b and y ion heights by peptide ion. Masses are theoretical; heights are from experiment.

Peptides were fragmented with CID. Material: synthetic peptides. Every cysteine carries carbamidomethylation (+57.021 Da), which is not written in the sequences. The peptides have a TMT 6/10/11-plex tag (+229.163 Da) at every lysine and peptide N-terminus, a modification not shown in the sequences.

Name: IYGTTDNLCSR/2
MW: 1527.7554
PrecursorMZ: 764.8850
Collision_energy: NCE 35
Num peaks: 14
343.254 20 b(1)
506.318 15 b(2)
535.266 5 y(4)
563.339 5 b(3)
649.309 100 y(5)
664.387 10 b(4)
865.383 5 y(7)
880.461 80 b(6)
966.431 5 y(8)
994.504 15 b(7)
1023.452 25 y(9)
1107.588 10 b(8)
1186.516 55 y(10)
1267.619 5 b(9)

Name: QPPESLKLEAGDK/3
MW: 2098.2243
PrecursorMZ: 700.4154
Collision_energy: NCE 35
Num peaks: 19
358.229 19 b(1)
376.276 15 y(1)
491.303 1 y(2)
548.324 5 y(3)
609.877 3 y(7)^2+
619.361 12 y(4)
666.419 1 y(8)^2+
676.421 3 b(8)^2+
681.377 2 b(4)
709.935 8 y(9)^2+
740.942 6 b(9)^2+
748.404 3 y(5)
774.456 3 y(10)^2+
776.461 2 b(10)^2+
822.982 9 y(11)^2+
861.488 4 y(6)
862.485 27 b(12)^2+
871.509 100 y(12)^2+
881.493 2 b(6)

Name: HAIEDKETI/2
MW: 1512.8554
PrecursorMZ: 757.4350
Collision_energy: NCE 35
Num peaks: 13
367.229 26 b(1)
438.266 26 b(2)
551.350 21 b(3)
576.843 18 b(6)^2+
641.364 66 b(7)^2+
680.393 27 b(4)
691.888 28 b(8)^2+
719.450 100 y(4)
795.420 91 b(5)
834.477 21 y(5)
963.520 29 y(6)
1076.604 32 y(7)
1147.641 53 y(8)

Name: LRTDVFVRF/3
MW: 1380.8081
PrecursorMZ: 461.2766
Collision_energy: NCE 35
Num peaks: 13
250.181 2 b(2)^2+
300.705 2 b(3)^2+
322.187 10 y(2)
358.219 100 b(4)^2+
407.753 5 b(5)^2+
421.256 7 y(3)
442.237 12 y(7)^2+
481.287 10 b(6)^2+
520.288 5 y(8)^2+
530.821 12 b(7)^2+
568.324 15 y(4)
600.403 5 b(3)
667.393 32 y(5)